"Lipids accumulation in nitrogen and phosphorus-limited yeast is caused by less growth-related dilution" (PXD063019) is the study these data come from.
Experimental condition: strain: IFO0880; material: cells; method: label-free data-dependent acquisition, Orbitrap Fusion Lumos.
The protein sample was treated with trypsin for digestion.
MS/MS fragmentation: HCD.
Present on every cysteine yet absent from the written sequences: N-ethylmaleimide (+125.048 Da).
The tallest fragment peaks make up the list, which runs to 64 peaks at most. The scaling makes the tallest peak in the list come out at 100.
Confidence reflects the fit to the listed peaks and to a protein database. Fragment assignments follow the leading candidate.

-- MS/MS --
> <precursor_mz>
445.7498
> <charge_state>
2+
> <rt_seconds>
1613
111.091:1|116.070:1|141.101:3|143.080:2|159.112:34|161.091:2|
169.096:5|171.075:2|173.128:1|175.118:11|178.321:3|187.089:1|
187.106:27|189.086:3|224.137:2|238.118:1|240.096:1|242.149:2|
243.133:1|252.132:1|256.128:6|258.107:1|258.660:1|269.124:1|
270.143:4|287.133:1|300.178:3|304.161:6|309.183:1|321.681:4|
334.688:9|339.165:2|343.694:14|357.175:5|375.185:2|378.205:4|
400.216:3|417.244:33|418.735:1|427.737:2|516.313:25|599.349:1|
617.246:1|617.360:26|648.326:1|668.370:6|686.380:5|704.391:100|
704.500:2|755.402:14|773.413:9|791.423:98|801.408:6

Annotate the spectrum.
a2 159.112 | internal-ST-CO 161.091 | b2-H2O 169.096 | internal-ST-H2O 171.075 | y1 175.118 | b2 187.106 | internal-ST 189.086 | internal-LE 243.133 | b3-H2O 256.128 | y4++ 258.660 | y2-NH3 287.133 | y5-H2O++ 300.178 | y2 304.161 | y5++ 309.183 | y6-H2O++ 343.694 | b4-H2O 357.175 | b4 375.185 | y3-NH3 400.216 | y3 417.244 | y4 516.313 | y5-H2O 599.349 | y5 617.360 | y6-H2O 686.380 | y6 704.391 | y7-H2O 773.413 | y7 791.423

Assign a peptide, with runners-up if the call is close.
VSSTVLER, 0.99

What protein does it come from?
proline--tRNA ligase (Rt10032_c03g1373, A0A511KBP8, Rhodotorula toruloides), residues 276 to 283; number of other genes with the same peptide: 2.

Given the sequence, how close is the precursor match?
A theoretical m/z of 445.7507 puts the error at -2.1 ppm.

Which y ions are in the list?
y1, y2, y3, y4, y5, y6 and y7.